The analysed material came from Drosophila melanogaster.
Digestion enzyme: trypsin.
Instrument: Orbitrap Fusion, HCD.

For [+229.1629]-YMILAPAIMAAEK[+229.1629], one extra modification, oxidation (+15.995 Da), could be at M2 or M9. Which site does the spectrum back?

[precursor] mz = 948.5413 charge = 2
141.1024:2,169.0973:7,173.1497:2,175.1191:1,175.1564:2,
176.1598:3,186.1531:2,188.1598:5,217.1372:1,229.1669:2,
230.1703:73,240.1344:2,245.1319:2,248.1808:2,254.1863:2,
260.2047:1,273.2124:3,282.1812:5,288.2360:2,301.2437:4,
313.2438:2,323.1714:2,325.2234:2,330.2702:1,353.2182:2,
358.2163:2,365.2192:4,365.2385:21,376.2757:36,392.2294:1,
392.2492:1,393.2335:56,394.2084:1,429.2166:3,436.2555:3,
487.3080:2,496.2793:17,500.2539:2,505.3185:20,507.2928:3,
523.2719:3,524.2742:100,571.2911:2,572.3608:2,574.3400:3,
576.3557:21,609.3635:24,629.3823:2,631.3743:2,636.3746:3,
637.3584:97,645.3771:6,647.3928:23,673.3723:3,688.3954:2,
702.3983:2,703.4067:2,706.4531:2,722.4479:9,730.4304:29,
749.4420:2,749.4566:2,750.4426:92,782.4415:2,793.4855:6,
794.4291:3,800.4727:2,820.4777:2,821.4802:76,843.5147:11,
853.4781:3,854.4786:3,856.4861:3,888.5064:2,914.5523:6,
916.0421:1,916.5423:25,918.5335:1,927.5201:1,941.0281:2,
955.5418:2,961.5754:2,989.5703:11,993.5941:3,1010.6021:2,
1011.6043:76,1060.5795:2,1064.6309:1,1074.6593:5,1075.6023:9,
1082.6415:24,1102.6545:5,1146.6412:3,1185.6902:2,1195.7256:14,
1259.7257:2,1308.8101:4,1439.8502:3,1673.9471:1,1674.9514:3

M9 carries the modification: [+229.1629]-YMILAPAIM[+15.9949]AAEK[+229.1629]. Evidence: b_2 at 524.2742, b_3 at 637.3584 and b_4 at 750.4426. Fits M9. Does not fit M2.

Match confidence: very high
Marked peaks:
141.1024  int AP-CO
169.0973  int AP
217.1372  int MI-CO
230.1703  tag ion
240.1344  int APA
245.1319  int MI
282.1812  int LAP
353.2182  int LAPA
358.2163  int MIL
365.2385  a_1
376.2757  y_1
393.2335  b_1
429.2166  int PAIM[+15.9949]
487.3080  y_2-H2O
496.2793  a_2
500.2539  int PAIM[+15.9949]A
505.3185  y_2
524.2742  b_2
571.2911  int PAIM[+15.9949]AA
576.3557  y_3
609.3635  a_3
629.3823  y_4-H2O
637.3584  b_3
647.3928  y_4
722.4479  a_4
730.4304  y_5-CH4SO
750.4426  b_4
793.4855  a_5
794.4291  y_5
821.4802  b_5
843.5147  y_6-CH4SO
914.5523  y_7-CH4SO
916.5423  precursor-CH4SO^2
918.5335  b_6
961.5754  a_7
989.5703  b_7
1011.6043  y_8-CH4SO
1074.6593  a_8
1075.6023  y_8
1082.6415  y_9-CH4SO
1102.6545  b_8
1146.6412  y_9
1185.6902  b_9-CH4SO
1195.7256  y_10-CH4SO
1259.7257  y_10
1308.8101  y_11-CH4SO
1439.8502  y_12-CH4SO